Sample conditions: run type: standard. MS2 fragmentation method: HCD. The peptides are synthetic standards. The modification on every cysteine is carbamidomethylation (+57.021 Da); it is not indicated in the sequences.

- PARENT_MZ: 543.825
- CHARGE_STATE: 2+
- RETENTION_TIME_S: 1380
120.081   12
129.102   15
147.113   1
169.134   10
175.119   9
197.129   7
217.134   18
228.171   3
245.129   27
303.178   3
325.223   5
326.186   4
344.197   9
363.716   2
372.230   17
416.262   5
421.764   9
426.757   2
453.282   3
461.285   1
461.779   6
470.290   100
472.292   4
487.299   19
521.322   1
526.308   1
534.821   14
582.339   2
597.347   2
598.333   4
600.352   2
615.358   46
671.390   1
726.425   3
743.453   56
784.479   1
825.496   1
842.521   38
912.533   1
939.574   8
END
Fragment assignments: 120.081 imm. F, 169.134 int PV-CO, 175.119 y1, 197.129 int PV, 217.134 a2, 228.171 int VK, 245.129 b2, 303.178 y2, 325.223 int PVK, 326.186 b3-H2O, 344.197 b3, 363.716 y6-NH3++, 372.230 y6++, 416.262 y3, 421.764 y7++, 453.282 int PVKQ, 461.779 y8-NH3++, 470.290 y8++, 472.292 b4, 487.299 y4, 534.821 prec-H2O++, 582.339 b5-H2O, 598.333 y5-NH3, 600.352 b5, 615.358 y5, 671.390 b6, 726.425 y6-NH3, 743.453 y6, 784.479 b7, 825.496 y7-NH3, 842.521 y7, 912.533 b8, 939.574 y8
Ranking:
* FPVKQALQR - 99%
Calculated mass: 1085.6346 Da
Bonds covered: 8 of 8
Stretches of unproven order: none